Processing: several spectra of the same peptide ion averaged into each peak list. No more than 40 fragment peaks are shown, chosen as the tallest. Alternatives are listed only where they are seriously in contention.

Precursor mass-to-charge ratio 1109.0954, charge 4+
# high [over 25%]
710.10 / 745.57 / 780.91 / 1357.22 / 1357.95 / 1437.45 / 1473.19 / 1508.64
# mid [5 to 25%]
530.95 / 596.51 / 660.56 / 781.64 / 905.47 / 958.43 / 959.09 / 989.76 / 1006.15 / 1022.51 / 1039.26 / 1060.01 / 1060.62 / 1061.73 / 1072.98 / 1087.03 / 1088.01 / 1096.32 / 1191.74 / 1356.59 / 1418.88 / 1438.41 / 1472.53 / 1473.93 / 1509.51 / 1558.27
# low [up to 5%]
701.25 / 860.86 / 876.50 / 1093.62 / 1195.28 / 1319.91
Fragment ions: y15++ = 1195.28 | y18++ +PQV = 1357.22 | y18+++ = 905.47 | y19++ +C[Carbamidomethyl] = 1437.45 | y20++ +A = 1473.19 | y21++ +A = 1508.64 | y21+++ = 1006.15 | y22++ +V = 1558.27 | b5 = 876.50 | b6 +L = 989.76 | b7 +A = 1060.62 | b8 +M = 1191.74 | b8++ = 596.51 | b9 +Q = 1319.91 | b9++ = 660.56 | b10 +V = 1418.88 | b10++ = 710.10 | b11++ +A = 745.57 | b12++ +A = 780.91 | b7 M+1 = 1061.73
Interpretation: [iTRAQ8plex]-ELVDDLAMQVAAC[Carbamidomethyl]PQVEYLVTEDVSEEIVK[iTRAQ8plex]K[iTRAQ8plex] (confidence 90%)
Formula: C174[13C]21H322N45[15N]3O63S2
Backbone bonds with an ion: 10 of 30
Protein match: Polyprotein of EF-Ts, chloroplastic (PETs, Q9SZD6)
Location: 607-637

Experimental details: The sample derives from Arabidopsis thaliana. How were the ions fragmented? By CID. Fragment masses are of low resolution, good to about 0.5 m/z.